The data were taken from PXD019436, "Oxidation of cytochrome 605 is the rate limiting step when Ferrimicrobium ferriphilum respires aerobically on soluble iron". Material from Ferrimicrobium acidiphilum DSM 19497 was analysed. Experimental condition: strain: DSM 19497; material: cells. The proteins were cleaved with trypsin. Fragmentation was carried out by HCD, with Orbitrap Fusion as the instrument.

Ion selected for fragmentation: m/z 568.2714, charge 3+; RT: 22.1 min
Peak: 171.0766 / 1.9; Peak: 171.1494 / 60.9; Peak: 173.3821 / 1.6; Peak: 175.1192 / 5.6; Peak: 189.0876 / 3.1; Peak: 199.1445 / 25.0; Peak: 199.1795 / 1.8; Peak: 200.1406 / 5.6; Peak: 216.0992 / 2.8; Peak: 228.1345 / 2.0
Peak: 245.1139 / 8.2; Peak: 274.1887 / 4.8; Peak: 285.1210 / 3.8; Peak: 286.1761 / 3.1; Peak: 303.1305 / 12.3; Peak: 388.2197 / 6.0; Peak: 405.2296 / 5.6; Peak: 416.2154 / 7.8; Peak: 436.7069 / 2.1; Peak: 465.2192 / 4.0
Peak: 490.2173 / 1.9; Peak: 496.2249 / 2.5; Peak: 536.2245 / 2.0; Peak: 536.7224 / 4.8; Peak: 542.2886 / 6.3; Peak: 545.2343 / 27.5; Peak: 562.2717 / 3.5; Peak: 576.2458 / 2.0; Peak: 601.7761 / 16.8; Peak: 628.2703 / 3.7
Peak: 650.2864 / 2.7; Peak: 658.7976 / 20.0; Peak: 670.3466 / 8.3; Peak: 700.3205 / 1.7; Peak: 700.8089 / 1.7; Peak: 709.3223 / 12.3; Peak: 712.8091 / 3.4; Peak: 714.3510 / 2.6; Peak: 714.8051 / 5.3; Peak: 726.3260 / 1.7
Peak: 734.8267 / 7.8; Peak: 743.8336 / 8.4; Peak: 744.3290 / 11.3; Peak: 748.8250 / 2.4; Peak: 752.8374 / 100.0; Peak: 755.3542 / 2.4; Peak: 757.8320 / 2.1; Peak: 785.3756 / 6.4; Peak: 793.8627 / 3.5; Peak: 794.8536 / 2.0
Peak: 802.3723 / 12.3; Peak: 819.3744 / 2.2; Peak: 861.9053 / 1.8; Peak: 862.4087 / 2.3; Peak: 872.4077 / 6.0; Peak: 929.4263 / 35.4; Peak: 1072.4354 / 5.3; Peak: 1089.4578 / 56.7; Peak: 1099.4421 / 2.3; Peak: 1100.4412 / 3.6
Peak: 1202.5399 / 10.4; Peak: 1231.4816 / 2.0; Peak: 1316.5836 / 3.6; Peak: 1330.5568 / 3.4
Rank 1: VVSTNIC(+57.02)GSDQHMVR, firm
Modifications: carbamidomethylation on C7
Molecular formula: C68H115N23O24S2
Error: -0.2 ppm
From protein: Glutathione-independent formaldehyde dehydrogenase (fdhA, A0A0D8FW21)
Protein positions: 50-64
Annotated peaks:
int(ST-H2O)	171.0766
a2+	171.1494
y1+	175.1192
int(ST)	189.0876
b2+	199.1445
int(NI-CO)	200.1406
int(TN)	216.0992
int(NI)	228.1345
y2+	274.1887
int(STN-H2O)	285.1210
b3+	286.1761
int(STN)	303.1305
y3+	405.2296
int(STNI)	416.2154
y7++	436.7069
y8++	465.2192
y9-H2O++	536.2245
y9-NH3++	536.7224
y4+	542.2886
y9++	545.2343
parent-H2O+++	562.2717
y10++	601.7761
y11-NH3++	650.2864
y11++	658.7976
y5+	670.3466
y12-H2O++	700.3205
y12-NH3++	700.8089
y12++	709.3223
y13-H2O++	743.8336
y13-NH3++	744.3290
y13++	752.8374
y6+	785.3756
y14-NH3++	793.8627
y14++	802.3723
y7+	872.4077
y8+	929.4263
y9-NH3+	1072.4354
y9+	1089.4578
y10+	1202.5399
y11+	1316.5836